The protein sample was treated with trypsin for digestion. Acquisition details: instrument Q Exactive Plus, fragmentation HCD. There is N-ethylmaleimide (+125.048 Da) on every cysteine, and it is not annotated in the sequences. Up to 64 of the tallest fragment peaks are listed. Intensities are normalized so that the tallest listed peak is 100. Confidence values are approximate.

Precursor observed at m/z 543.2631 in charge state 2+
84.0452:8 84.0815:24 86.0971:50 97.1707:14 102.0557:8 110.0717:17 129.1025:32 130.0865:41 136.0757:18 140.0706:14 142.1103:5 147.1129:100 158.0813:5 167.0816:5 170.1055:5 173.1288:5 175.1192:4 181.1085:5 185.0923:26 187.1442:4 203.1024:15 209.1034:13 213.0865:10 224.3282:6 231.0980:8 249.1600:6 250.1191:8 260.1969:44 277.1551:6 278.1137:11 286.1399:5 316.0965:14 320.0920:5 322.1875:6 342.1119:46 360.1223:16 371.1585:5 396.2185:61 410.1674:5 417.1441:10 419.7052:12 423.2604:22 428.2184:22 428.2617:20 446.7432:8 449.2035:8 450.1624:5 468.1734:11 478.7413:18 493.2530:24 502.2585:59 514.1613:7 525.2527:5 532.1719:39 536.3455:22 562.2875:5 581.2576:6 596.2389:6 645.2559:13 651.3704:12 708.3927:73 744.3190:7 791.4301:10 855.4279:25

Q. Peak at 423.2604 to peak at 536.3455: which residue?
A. Difference 113.0851, in line with leucine or isoleucine (L/I) (residue mass 113.0841).

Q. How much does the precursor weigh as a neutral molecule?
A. A neutral mass of 1084.512 Da follows from (m/z − 1.00728) × 2.

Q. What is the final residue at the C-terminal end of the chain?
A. It is lysine (K).

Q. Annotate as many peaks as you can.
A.
y1	147.1129
y2	260.1969
y3	423.2604
y4	536.3455
y5	651.3704
y6	708.3927
y7	855.4279
y7++	428.2184
y8++	478.7413
b2	231.0980
y1-H2O	129.1025
y1-NH3	130.0865
y7-CH4SO	791.4301
y7-CH4SO++	396.2185
y7-NH3++	419.7052
y8-CH4SO++	446.7432
b2-H2O	213.0865
b3-H2O	360.1223
b4-CH4SO	371.1585
b4-H2O	417.1441
b5-H2O	532.1719
b6-H2O	645.2559
a1	102.0557
a2	203.1024
internal-LY-CO	249.1600
internal-LY	277.1551
internal-GDL	286.1399
internal-M[Oxidation]GD	320.0920
internal-GDLY	449.2035
immonium E-H2O	84.0452
immonium K-NH3	84.0815
immonium L/I	86.0971
immonium Y	136.0757

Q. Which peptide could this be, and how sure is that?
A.
1) ETM[Oxidation]GDLYIK (confident, 99%)

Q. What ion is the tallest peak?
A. That's y1 at m/z 147.1129, in other words the last residue (K), charge 1+.